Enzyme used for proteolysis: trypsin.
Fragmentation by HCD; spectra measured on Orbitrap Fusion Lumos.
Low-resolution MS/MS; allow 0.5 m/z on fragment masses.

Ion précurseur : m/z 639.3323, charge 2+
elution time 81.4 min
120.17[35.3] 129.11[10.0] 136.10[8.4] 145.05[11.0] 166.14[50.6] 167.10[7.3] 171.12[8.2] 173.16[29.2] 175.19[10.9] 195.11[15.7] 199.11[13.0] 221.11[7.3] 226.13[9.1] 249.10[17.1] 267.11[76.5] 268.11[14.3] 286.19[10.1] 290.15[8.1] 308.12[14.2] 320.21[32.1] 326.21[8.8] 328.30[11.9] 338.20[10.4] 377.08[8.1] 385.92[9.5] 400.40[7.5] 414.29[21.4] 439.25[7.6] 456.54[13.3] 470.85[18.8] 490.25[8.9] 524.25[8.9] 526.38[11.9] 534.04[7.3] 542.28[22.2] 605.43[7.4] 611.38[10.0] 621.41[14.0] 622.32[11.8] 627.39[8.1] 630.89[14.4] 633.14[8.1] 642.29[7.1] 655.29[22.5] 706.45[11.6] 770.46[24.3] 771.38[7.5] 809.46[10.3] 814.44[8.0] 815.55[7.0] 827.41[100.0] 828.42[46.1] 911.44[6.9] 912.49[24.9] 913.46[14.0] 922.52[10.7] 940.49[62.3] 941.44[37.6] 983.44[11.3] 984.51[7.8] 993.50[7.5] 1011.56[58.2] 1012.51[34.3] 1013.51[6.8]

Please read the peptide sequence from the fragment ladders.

With m/z 639.3323 and charge 2+, the precursor has a neutral mass of 1276.650 Da.

The y ladder begins at 19.018 (water plus a proton) and is read from the C-terminus:
y1 166.14: +147.12 = F
y2 267.11: +100.97 = T
y3 338.20: +71.09 = A
From: last y ion; to: whole peptide (MH+); difference: 939.46 = a gap that this step does not resolve

b series, reading in from the N-terminus, initial value a proton (1.007):
b2 195.11: +194.10 = tentatively G + H, or P + P, order unknown
b3 308.12: +113.01 = L/I
b5 542.28: +234.16 = tentatively A + Y, or F + S, or H + P, or M(+15.99) + S, order unknown
b6 655.29: +113.01 = L/I
b7 770.46: +115.17 = D
b8 827.41: +56.95 = G
b9 940.49: +113.08 = L/I
b10 1011.56: +71.07 = A
Beyond the last b ion, up to the whole peptide (MH+, less water): 248.09 = tentatively F + T, or M(+15.99) + T, order unknown

Partial sequence: [194.10]L[234.16]LDGLATF. Read L as L or I.

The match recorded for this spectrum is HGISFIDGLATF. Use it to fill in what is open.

194.10 Da is HG, whose residues add up to 194.080.
234.16 Da is SF, whose residues add up to 234.100.
The peptide's calculated mass is 1276.645 Da.

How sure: high
Labelled peaks: b8 at 827.41 | y2 at 267.11 | b9 at 940.49 | b10 at 1011.56 | y1 at 166.14 | b8 M+1 at 828.42 | b9 M+1 at 941.44 | F immonium at 120.17 | b10 M+1 at 1012.51 | y3-H2O at 320.21 | a9 at 912.49 | b7 at 770.46 | b6 at 655.29 | b5 at 542.28 | y2-H2O at 249.10 | b2 at 195.11 | b3 at 308.12 | b6^2+ at 328.30 | b9-H2O at 922.52 | y3 at 338.20 | b8-H2O at 809.46 | b5-H2O at 524.25 | y5-H2O at 490.25 | a6 at 627.39 | b3-H2O at 290.15 | b10-H2O at 993.50 | b7 M+1 at 771.38 | y6-H2O at 605.43